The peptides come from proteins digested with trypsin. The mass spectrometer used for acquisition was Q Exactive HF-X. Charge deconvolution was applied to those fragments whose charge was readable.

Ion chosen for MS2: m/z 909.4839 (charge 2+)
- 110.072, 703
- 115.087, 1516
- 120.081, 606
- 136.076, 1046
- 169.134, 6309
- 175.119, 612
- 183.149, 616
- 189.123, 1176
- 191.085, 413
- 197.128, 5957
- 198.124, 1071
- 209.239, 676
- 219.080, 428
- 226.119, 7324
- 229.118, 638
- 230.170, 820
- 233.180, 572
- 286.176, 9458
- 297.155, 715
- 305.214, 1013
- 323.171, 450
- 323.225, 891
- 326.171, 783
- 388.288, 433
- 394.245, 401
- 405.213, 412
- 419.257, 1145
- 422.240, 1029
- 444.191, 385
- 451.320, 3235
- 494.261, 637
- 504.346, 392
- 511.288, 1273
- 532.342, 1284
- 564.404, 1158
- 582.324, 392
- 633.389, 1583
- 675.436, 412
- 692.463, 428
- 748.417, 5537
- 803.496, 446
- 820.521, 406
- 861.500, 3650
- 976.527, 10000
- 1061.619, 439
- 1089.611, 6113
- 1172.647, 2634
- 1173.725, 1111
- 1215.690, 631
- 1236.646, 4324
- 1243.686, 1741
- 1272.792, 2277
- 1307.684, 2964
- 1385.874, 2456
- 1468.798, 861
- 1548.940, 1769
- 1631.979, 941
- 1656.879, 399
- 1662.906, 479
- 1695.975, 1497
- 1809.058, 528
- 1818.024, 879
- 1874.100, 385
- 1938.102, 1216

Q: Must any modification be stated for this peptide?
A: Yes. On the peptide: a TMTpro tag on the N-terminus and oxidation on M8.

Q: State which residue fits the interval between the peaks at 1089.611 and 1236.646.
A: For a gap of 147.035, the match is methionine (M) with oxidation, with residue mass 147.035.

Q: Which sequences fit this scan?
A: [+304.2071]-NLTDIDLM[+15.9949]APQPVA 0.99

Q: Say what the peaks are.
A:
| m/z | ion |
|---|---|
| 189.123 | y(2) |
| 286.176 | y(3) |
| 511.288 | y(5) |
| 582.324 | y(6) |
| 419.257 | b(1) |
| 532.342 | b(2) |
| 633.389 | b(3) |
| 748.417 | b(4) |
| 861.500 | b(5) |
| 976.527 | b(6) |
| 1089.611 | b(7) |
| 1236.646 | b(8) |
| 1307.684 | b(9) |
| 494.261 | y(5)-NH3 |
| 1172.647 | b(8)-CH4SO |
| 1243.686 | b(9)-CH4SO |
| 1468.798 | b(11)-CH4SO |
| 504.346 | a(2) |
| 1061.619 | a(7) |
| 169.134 | int PV-CO |
| 191.085 | int M[+15.9949]A-CO |
| 197.128 | int PV |
| 198.124 | int PQ-CO |
| 219.080 | int M[+15.9949]A |
| 226.119 | int PQ |
| 229.118 | int DI |
| 297.155 | int APQ |
| 323.171 | int PQP |
| 422.240 | int PQPV |
| 444.191 | int M[+15.9949]APQ |
| 305.214 | cleaved tag |